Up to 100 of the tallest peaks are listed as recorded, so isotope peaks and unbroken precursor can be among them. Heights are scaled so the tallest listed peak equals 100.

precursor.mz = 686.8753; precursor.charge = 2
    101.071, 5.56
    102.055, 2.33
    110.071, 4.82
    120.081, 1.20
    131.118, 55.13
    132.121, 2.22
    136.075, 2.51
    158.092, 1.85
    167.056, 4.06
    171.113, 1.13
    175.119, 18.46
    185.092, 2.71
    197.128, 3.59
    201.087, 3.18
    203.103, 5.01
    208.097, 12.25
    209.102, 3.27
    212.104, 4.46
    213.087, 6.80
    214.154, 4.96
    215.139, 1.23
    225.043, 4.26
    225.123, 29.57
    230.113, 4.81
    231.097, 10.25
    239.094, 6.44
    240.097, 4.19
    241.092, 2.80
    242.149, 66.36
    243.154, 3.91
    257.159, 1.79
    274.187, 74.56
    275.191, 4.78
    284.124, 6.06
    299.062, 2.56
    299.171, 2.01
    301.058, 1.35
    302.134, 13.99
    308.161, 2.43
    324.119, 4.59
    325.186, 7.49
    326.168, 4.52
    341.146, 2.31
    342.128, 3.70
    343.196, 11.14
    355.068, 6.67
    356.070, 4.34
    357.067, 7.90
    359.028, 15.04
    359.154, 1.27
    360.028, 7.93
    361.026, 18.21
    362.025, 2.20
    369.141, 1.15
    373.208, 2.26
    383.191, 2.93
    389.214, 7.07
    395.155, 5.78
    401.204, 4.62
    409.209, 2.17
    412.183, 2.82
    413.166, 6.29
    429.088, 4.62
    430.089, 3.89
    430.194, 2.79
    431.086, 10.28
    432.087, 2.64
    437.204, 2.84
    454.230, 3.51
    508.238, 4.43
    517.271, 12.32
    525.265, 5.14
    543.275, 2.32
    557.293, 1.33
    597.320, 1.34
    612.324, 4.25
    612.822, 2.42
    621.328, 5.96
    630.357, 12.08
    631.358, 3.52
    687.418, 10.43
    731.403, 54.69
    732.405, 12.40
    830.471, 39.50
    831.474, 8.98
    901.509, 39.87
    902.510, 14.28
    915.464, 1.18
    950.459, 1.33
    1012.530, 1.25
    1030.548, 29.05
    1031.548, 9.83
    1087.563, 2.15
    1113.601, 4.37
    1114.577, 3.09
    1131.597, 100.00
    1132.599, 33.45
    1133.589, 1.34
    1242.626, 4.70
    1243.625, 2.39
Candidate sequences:
1. LQTEAVTLQDVR (confidence 99%)
Mods: none | Mass error: +0.2 ppm | Intensity explained: 73% | From protein: DNA (cytosine-5)-methyltransferase 3-like (Dnmt3l, Q9CWR8) | Location: 338-349 | Residues the ladder does not order: L1-Q2
Fragment ions: imm Q at 101.071 | imm E at 102.055 | y1-17 at 158.092 | internal AV at 171.113 | y1 at 175.119 | internal TL-18 at 197.128 | internal EA at 201.087 | internal TE-28 at 203.103 | internal QT-18 at 212.104 | internal TE-18 at 213.087 | a2 at 214.154 | internal TL at 215.139 | b2-17 at 225.123 | internal QT at 230.113 | internal TE at 231.097 | b2 at 242.149 | b2+i at 243.154 | y2-17 at 257.159 | y2 at 274.187 | y2+i at 275.191 | internal TEA-18 at 284.124 | internal TEA at 302.134 | b3-18 at 325.186 | b3-17 at 326.168 | internal QTE-18 at 341.146 | b3 at 343.196 | internal QTE at 359.154 | y3 at 389.214 | internal TEAV at 401.204 | internal QTEA at 430.194 | b4-18 at 454.230 | y4 at 517.271 | b5-18 at 525.265 | b5 at 543.275 | y10-18(2+) at 557.293 | y11-18(2+) at 621.328 | y5 at 630.357 | y5+i at 631.358 | y6 at 731.403 | y6+i at 732.405 | y7 at 830.471 | y7+i at 831.474 | y8 at 901.509 | y8+i at 902.510 | y9 at 1030.548 | y9+i at 1031.548 | y10-17 at 1114.577 | y10 at 1131.597 | y10+i at 1132.599 | y11-17 at 1242.626 | y11-17+i at 1243.625

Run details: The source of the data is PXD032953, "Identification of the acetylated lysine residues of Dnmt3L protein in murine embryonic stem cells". Sample species: Mus musculus. Sample conditions: strain: embryonic stem cells; material: FLAG immunoprecipitate, gel band near 50 kDa; extract: anti-FLAG immunoprecipitation, in-gel trypsin/LysC digest. Cleavage enzyme: trypsin. The experiment used Q Exactive as its mass spectrometer.